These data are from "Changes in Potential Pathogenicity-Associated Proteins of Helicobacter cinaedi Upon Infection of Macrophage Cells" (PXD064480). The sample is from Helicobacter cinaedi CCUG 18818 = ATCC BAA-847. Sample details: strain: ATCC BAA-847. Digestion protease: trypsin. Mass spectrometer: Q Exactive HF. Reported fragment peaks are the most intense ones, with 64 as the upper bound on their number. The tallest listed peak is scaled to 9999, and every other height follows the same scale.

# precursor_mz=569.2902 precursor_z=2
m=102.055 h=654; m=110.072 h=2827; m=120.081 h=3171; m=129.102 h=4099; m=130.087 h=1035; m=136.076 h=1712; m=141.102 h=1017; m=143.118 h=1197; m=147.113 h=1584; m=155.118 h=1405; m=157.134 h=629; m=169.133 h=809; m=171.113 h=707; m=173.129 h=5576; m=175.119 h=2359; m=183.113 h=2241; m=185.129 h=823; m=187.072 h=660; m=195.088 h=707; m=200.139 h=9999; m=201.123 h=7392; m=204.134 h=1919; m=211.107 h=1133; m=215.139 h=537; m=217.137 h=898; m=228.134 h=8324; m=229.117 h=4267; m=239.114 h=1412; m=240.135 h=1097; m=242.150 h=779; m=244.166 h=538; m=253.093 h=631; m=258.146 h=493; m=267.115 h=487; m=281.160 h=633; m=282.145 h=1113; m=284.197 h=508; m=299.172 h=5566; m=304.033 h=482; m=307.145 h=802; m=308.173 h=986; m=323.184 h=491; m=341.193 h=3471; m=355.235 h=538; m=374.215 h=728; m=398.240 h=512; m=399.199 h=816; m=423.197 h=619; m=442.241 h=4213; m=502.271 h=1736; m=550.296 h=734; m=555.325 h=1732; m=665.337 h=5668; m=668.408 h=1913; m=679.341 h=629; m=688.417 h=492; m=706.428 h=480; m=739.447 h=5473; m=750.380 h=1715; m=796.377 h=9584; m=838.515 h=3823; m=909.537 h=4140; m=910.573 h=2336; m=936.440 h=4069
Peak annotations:
| m/z | ion |
|---|---|
| 175.119 | y1 +R |
| 374.215 | y3 +QA |
| 502.271 | y4 +Q |
| 665.337 | y5 +Y |
| 796.377 | y6 +M |
| 229.117 | b2 +DL |
| 211.107 | b2-H2O |
| 201.123 | a2 |
| 136.076 | Y immonium |
Candidate sequences:
- DLIMYQQAR | 99%
Elemental formula: C49H80N14O15S
Monoisotopic mass: 1136.5648 Da
Mass error: +0.9 ppm
Bonds covered: 6 of 8
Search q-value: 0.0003
Taxon: Helicobacter cinaedi
Order not shown by the fragments: D1-L2, Q7-A8
Likely co-fragmented peptide: NLAVALITHGK (2+), giving y1 147.113, y2 204.134, b2 228.134, b3 299.172, y3 341.193, b4 398.240, y4 442.241, y5 555.325, y6 668.408, y7 739.447, y8 838.515